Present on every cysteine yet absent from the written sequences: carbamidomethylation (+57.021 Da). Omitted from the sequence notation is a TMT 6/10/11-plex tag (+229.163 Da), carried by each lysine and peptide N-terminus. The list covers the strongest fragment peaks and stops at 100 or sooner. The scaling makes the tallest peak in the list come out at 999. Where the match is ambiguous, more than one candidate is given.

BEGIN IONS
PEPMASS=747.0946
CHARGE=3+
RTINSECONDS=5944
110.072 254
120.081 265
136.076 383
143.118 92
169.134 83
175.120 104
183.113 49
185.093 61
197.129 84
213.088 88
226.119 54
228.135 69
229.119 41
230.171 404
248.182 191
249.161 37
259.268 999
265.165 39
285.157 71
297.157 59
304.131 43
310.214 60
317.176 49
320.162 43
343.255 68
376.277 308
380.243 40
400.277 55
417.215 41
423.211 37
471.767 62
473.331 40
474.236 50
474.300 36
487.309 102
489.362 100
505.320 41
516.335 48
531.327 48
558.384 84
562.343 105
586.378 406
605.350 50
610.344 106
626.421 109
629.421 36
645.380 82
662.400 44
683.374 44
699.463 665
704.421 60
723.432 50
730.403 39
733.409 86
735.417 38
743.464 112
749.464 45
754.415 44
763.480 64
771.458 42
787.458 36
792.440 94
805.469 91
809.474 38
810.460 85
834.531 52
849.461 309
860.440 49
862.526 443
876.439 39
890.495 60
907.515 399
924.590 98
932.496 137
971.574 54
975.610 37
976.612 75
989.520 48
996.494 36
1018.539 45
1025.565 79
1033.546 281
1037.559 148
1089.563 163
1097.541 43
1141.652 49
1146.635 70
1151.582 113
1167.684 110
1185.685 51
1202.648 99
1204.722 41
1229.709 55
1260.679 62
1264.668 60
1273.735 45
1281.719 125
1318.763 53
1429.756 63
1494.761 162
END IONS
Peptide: LSGVLYILDEPSIGLHQR
Estimated confidence: 0.99
Alternatives: none close
Modifications: only the fixed ones
Theoretical neutral mass: 2238.2575 Da
Mass error: +2.0 ppm
Explained intensity: 36%
Bond coverage: 12 of 17
Organism: Bacillus subtilis
Precursor neutral mass: 2238.262 Da
Marked peaks: [(110.072, "imm. H"), (136.076, "imm. Y"), (175.120, "y1+"), (230.171, "intact tag"), (343.255, "b1+"), (423.211, "y3-NH3+"), (487.309, "b3+"), (558.384, "a4+"), (586.378, "b4+"), (610.344, "y5+"), (699.463, "b5+"), (723.432, "y6+"), (810.460, "y7+"), (834.531, "a6+"), (862.526, "b6+"), (890.495, "y8-NH3+"), (907.515, "y8+"), (975.610, "b7+"), (1018.539, "y9-H2O+"), (1151.582, "y10+"), (1264.668, "y11+")]

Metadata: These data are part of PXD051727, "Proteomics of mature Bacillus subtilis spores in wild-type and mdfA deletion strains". The sample originates from Bacillus subtilis PY79. Sample conditions: strain: PY79; material: mature spores; extract: high pH reversed-phase peptide fraction; fraction: 6. The peptides result from digestion with trypsin. Data acquired on Orbitrap Fusion.